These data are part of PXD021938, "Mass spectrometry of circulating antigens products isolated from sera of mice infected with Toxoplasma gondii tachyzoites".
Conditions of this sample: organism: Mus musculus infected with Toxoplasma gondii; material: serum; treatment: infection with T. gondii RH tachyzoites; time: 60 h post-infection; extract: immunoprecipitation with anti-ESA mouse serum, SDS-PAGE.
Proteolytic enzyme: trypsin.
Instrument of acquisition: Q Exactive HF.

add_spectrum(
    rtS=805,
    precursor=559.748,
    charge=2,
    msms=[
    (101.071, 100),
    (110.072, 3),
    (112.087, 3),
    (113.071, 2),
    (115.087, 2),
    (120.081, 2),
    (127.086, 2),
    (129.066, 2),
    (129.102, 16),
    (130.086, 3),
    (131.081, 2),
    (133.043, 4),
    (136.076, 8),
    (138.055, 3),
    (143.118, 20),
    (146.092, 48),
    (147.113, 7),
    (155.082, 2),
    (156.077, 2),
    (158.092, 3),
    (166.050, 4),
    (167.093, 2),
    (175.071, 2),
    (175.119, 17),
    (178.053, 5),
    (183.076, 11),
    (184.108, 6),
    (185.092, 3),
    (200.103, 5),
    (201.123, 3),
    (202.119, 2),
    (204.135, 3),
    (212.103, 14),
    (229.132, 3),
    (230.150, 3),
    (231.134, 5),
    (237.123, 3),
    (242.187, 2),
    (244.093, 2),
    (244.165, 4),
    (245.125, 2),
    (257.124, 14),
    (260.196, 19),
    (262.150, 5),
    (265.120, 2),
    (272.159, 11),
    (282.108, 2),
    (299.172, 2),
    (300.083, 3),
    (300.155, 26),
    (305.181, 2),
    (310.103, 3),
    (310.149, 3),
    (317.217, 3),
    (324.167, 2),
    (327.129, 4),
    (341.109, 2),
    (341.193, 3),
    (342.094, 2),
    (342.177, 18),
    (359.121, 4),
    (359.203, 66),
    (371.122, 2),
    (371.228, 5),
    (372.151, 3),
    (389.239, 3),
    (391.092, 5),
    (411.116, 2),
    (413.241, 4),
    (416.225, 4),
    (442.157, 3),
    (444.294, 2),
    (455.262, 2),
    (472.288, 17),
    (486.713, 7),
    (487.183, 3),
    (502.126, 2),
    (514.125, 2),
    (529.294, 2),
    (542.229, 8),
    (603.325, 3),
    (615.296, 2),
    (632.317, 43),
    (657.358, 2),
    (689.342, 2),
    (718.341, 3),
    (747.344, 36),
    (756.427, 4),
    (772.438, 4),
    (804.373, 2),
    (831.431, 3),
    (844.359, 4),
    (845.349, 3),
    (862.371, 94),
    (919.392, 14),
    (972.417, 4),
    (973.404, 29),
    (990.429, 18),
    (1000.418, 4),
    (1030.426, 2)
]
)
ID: [Carbamidomethyl]-AQDDC[Carbamidomethyl]LPSR (good)
PTMs: carbamidomethylation on the N-terminus and carbamidomethylation on C5 | Formula: C43H71N15O18S | Calculated monoisotopic mass: 1117.4822 Da | Explained intensity: 59% | Bonds covered: 8 of 8 | Neutral mass: 1117.481 Da
Ions assigned:
* 101.071 = a1
* 112.087 = immonium R-17
* 129.066 = b1
* 133.043 = immonium C(cam)
* 158.092 = y1-17
* 175.119 = y1
* 185.092 = int(PS)
* 229.132 = a2
* 244.093 = int(QD)
* 245.125 = y2-17
* 257.124 = b2
* 262.150 = y2
* 341.193 = y3-18
* 342.177 = y3-17
* 359.121 = int(QDD)
* 359.203 = y3
* 372.151 = b3
* 391.092 = int(DDC[Carbamidomethyl])
* 455.262 = y4-17
* 472.288 = y4
* 486.713 = y8-18^2
* 487.183 = b4
* 615.296 = y5-17
* 632.317 = y5
* 747.344 = y6
* 844.359 = y7-18
* 845.349 = y7-17
* 862.371 = y7
* 972.417 = y8-18
* 973.404 = y8-17
* 990.429 = y8